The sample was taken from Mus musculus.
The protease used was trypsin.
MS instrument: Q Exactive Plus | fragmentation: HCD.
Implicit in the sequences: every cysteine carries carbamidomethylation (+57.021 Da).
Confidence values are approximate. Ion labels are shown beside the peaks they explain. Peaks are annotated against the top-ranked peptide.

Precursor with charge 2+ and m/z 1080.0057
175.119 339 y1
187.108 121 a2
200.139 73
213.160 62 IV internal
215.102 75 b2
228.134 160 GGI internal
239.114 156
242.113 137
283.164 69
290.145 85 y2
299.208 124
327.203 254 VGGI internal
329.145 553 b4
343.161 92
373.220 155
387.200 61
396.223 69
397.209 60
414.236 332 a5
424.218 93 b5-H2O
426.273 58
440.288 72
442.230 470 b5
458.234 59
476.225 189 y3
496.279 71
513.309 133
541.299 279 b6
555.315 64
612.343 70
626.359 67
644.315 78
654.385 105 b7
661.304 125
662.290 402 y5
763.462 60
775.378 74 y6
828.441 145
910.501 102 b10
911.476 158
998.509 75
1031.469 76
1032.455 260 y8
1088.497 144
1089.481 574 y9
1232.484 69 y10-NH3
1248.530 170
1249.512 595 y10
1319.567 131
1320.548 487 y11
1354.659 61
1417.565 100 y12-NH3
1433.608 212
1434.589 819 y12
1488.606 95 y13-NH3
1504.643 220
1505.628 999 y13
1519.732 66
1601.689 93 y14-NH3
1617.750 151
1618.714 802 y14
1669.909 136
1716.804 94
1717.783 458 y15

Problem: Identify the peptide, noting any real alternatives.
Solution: DVGGIVLANACGPCIGQ(+0.98)WDR (prob. 95%)